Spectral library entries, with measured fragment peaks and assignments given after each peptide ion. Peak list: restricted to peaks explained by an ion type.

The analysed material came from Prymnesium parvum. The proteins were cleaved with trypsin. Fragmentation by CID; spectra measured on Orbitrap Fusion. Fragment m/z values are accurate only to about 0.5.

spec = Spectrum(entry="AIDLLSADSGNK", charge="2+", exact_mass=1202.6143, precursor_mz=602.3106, mz=np.array([185.2, 300.2, 318.2, 385.3, 405.2, 406.3, 413.2, 414.2, 498.4, 503.3, 520.3, 521.2, 526.3, 527.2, 574.2, 591.3, 593.3, 613.4, 614.4, 661.2, 666.4, 678.4, 679.3, 684.4, 685.5, 791.4, 792.3, 799.4, 800.4, 904.5, 1019.6, 1020.6, 1057.4]), intensity=np.array([8.2, 20.8, 5.1, 10.4, 13.0, 4.4, 44.6, 8.4, 12.1, 7.4, 27.1, 5.7, 81.8, 13.0, 7.0, 31.2, 30.7, 17.3, 5.9, 19.2, 9.6, 100.0, 24.8, 10.1, 3.1, 34.5, 14.8, 11.5, 3.1, 5.6, 27.3, 13.7, 6.1]), label=["b_2", "b_3", "y_3", "a_4", "y_4", "y_4 iso1", "b_4", "b_4 iso1", "a_5", "y_5-NH3", "y_5", "y_5 iso1", "b_5", "b_5 iso1", "y_6-NH3", "y_6", "prec-H2O^2+", "b_6", "b_6 iso1", "y_7-NH3", "b_7-H2O", "y_7", "y_7 iso1", "b_7", "b_7 iso1", "y_8", "y_8 iso1", "b_8", "b_8 iso1", "y_9", "y_10", "y_10 iso1", "b_11"])
Reliability: 99%

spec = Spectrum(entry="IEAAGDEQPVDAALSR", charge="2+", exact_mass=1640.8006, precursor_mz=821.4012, mz=np.array([243.1, 262.2, 314.2, 375.3, 385.2, 446.3, 447.3, 517.3, 539.1, 557.3, 632.3, 633.3, 664.9, 668.3, 686.3, 687.2, 700.3, 731.5, 796.4, 812.4, 814.4, 828.5, 829.5, 956.6, 957.6, 1010.5, 1011.6, 1085.6, 1086.6, 1125.5, 1196.5, 1200.5, 1257.7, 1258.6, 1267.6, 1268.6, 1328.6, 1329.8, 1380.6, 1399.8, 1400.6]), intensity=np.array([6.4, 5.7, 7.0, 10.8, 8.2, 12.7, 2.8, 20.6, 3.1, 11.7, 17.6, 4.7, 4.8, 5.5, 15.6, 3.2, 20.6, 2.9, 15.0, 12.8, 12.5, 100.0, 33.1, 27.2, 8.4, 8.8, 2.9, 19.5, 8.7, 11.1, 3.5, 8.7, 26.9, 12.6, 13.2, 5.3, 9.7, 3.9, 7.8, 5.2, 3.6]), label=["b_2", "y_2", "b_3", "y_3", "b_4", "y_4", "y_4 iso1", "y_5", "b_6-H2O", "b_6", "y_6", "y_6 iso1", "y_13^2+", "b_7-H2O", "b_7", "b_7 iso1", "y_14^2+", "y_7", "b_8-H2O", "prec-H2O^2+", "b_8", "y_8", "y_8 iso1", "y_9", "y_9 iso1", "b_10", "b_10 iso1", "y_10", "y_10 iso1", "b_11", "b_12", "y_11", "y_12", "y_12 iso1", "b_13", "b_13 iso1", "y_13", "y_13 iso1", "b_14", "y_14", "y_14 iso1"])
Reliability: 99%

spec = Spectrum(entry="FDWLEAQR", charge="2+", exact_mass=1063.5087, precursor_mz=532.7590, mz=np.array([159.1, 175.1, 235.0, 263.1, 303.2, 374.3, 401.8, 449.0, 503.3, 523.8, 562.3, 616.4, 691.4, 762.4, 785.4, 802.6, 890.4, 917.4]), intensity=np.array([10.8, 8.0, 13.7, 31.4, 12.1, 39.2, 42.2, 52.8, 100.0, 64.4, 32.2, 63.6, 24.8, 6.4, 4.0, 77.3, 14.9, 8.9]), label=["immonium W", "y_1", "a_2", "b_2", "y_2", "y_3", "y_6^2+", "b_3", "y_4", "prec-H2O^2+", "b_4", "y_5", "b_5", "b_6", "y_6-NH3", "y_6", "b_7", "y_7"])
Reliability: 99%